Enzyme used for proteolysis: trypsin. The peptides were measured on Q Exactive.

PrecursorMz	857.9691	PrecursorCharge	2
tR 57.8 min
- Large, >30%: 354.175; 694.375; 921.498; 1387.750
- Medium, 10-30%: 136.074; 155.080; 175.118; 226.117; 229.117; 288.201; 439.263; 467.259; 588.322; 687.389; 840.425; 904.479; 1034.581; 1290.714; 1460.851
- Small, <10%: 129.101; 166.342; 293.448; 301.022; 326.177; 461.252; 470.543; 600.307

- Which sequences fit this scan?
  LDVPGAQLPHVHYLR
Assignment confidence: very strong

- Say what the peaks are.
  * 136.074 = imm Y
* 155.080 = int(PG)
* 175.118 = y1
* 226.117 = int(PGA)
* 229.117 = b2
* 288.201 = y2
* 354.175 = int(PGAQ)
* 461.252 = y7^2+
* 467.259 = int(PGAQL)
* 588.322 = y4
* 687.389 = y5
* 694.375 = y12^2+
* 904.479 = y7-17
* 921.498 = y7
* 1034.581 = y8
* 1387.750 = y12

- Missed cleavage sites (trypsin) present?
  None.

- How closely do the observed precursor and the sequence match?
  The theoretical value, m/z 857.9730, yields a relative error of -4.6 ppm.

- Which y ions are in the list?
  y1, y2, y4, y5, y7, y8 and y12.

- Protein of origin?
  Ferredoxin--NAD(+) reductase (NITMOv2_1384, A0A0K2GA10), residues 241 to 255.